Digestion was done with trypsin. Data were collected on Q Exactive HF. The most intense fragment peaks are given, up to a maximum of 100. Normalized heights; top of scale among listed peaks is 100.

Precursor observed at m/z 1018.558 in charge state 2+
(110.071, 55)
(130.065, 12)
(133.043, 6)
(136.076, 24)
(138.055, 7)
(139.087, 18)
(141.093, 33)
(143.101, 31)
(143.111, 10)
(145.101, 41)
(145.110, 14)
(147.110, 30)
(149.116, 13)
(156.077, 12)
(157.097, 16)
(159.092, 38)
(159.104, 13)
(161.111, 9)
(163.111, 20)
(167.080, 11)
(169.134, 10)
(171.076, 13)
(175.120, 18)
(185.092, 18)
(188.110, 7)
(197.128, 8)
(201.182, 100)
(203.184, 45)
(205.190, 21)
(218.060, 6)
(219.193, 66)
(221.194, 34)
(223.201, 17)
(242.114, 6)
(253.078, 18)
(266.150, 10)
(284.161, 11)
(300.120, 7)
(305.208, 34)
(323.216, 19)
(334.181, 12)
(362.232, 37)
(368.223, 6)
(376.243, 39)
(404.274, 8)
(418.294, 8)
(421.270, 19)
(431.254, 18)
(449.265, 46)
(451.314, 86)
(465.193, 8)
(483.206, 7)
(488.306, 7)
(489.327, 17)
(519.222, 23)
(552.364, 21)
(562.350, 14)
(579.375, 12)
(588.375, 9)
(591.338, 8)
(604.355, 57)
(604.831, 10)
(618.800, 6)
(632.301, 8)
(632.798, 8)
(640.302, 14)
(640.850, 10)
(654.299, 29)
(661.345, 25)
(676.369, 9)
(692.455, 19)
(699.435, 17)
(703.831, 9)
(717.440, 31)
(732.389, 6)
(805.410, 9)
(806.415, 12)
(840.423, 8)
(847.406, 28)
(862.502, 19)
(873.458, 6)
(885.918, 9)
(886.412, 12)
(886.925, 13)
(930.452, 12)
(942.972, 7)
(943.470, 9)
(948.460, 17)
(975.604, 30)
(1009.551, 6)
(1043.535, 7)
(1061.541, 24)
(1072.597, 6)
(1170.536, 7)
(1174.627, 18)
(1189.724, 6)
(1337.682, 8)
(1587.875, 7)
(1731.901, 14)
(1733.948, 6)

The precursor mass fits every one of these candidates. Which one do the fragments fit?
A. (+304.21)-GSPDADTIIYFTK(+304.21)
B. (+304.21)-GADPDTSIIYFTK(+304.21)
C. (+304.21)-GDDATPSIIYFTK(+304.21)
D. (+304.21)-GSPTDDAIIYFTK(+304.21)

Candidate A, (+304.21)-GSPDADTIIYFTK(+304.21).

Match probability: 99%
Peak assignments: 136.076 = immonium Y | 300.120 = int(SPD) | 362.232 = b1 | 421.270 = a2 | 431.254 = b2-H2O | 449.265 = b2 | 451.314 = y1 | 552.364 = y2 | 661.345 = b4 | 699.435 = y3 | 732.389 = b5 | 847.406 = b6 | 862.502 = y4 | 930.452 = b7-H2O | 948.460 = b7 | 1009.551 = precursor-H2O++ | 1043.535 = b8-H2O | 1061.541 = b8 | 1174.627 = b9 | 1189.724 = y7 | 1337.682 = b10 | 1587.875 = y11